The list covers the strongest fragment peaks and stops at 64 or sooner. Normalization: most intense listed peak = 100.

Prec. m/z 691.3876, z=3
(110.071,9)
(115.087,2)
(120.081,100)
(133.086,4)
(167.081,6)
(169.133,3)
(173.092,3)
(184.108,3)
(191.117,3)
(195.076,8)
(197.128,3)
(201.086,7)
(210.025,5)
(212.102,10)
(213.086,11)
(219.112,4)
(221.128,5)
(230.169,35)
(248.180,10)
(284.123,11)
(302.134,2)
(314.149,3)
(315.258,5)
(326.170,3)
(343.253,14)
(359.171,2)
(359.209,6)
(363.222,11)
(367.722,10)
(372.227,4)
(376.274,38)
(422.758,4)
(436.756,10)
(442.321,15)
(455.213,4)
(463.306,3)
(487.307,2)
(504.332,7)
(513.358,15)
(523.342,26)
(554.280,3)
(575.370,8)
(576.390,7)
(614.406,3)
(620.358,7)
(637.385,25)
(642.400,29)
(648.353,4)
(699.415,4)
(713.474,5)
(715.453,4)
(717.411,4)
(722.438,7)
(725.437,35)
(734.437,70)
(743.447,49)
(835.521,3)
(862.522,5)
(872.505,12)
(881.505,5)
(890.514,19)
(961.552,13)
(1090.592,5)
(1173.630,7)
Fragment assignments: 376.274 [y1 +K(tmt)], 504.332 [y2 +Q], 575.370 [y3 +A], 722.438 [y4 +F], 835.521 [y5 +I], 487.307 [y2-NH3], 326.170 [internal PVE], 455.213 [internal PVEE], 554.280 [internal PVEEV], 120.081 [imm F], 230.169 [tag ion]
ID: GDLGVEIPVEEVIFAQK(tmt)
Assignment confidence: favoured
Lower-ranked matches: (tmt)-EEK(tmt)M(ox)EDIFAQK(tmt) with an M+1 precursor (outside chance)
The fragments do not clearly separate these candidates.

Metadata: Proteins were digested with trypsin.